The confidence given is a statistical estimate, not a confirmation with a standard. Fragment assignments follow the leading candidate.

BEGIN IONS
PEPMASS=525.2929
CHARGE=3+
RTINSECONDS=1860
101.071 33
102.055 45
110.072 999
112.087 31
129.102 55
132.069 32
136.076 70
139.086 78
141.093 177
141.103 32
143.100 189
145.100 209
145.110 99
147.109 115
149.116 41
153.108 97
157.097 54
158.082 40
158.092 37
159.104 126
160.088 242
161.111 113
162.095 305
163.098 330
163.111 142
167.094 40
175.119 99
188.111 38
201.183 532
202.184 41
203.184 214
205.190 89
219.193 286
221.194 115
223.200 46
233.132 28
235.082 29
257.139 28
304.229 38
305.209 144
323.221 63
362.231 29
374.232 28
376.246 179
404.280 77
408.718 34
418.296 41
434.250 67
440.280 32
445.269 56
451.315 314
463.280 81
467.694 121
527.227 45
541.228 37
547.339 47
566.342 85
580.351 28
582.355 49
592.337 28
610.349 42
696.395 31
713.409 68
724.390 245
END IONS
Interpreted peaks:
* 451.315 = y1
* 566.342 = y2
* 713.409 = y3
* 376.246 = b1
* 463.280 = b2
* 610.349 = b3
* 724.390 = b4
* 445.269 = b2-H2O
* 592.337 = b3-H2O
* 582.355 = a3
* 696.395 = a4
* 110.072 = immonium H
* 305.209 = cleaved tag
Match: (+304.21)-ASFNHFDK(+304.21) - 99%
PTMs: an iTRAQ 8-plex tag on the N-terminus and an iTRAQ 8-plex tag on K8; Elemental formula: C58[13C]14H108N18[15N]2O19; Mass error: +3.7 ppm; Cleavages seen: 7 of 7; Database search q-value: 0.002; From protein: Alpha-actinin-4 (ACTN4, O43707); Location: 772-779

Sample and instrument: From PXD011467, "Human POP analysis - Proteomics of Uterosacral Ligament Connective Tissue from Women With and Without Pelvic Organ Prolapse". Material from Homo sapiens was analysed. Recorded for this sample: material: uterosacral ligament connective tissue. Digestion protease: trypsin. Acquisition instrument: Q Exactive.